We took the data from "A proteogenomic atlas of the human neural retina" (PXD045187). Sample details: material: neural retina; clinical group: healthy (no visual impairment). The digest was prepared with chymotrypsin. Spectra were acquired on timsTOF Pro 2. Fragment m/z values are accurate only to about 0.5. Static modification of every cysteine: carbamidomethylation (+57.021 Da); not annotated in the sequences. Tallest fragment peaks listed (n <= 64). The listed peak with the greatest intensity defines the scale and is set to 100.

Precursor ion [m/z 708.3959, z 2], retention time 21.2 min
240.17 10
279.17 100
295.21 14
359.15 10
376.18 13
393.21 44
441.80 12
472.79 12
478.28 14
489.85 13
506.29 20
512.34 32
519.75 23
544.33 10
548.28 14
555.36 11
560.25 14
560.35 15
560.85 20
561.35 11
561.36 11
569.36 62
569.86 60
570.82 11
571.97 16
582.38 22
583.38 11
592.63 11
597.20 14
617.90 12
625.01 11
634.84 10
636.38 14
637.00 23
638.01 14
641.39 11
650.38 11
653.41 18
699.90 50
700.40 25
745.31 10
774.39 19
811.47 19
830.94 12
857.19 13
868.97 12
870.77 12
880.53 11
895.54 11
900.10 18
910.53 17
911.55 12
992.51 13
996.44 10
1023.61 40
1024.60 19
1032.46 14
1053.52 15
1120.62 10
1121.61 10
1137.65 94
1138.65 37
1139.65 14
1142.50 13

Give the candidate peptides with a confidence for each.
KEPKVAASVLNPY
ID confidence: 99%
Other possibilities: none close

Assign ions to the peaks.
y2 279.17; y3 393.21; y4 506.29; b5 582.38; b6 653.41; b8 811.47; b9 910.53; b10 1023.61; b10²⁺ 512.34; b11 1137.65; b11²⁺ 569.36; y3-NH3 376.18; b2-H2O 240.17; b6-NH3 636.38; b11-NH3 1120.62; b5 iso1 583.38; b9 iso1 911.55; b10 iso1 1024.60; b11 iso1 1138.65

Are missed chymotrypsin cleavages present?
1, after L10.

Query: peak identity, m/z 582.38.
At m/z 582.38 the ion is b5, which denotes the first 5 residues (KEPKV), charge 1+.

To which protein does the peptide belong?
ATP synthase peripheral stalk subunit OSCP, mitochondrial (ATP5PO, P48047), residues 70 to 82.

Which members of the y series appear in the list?
y2, y3 and y4.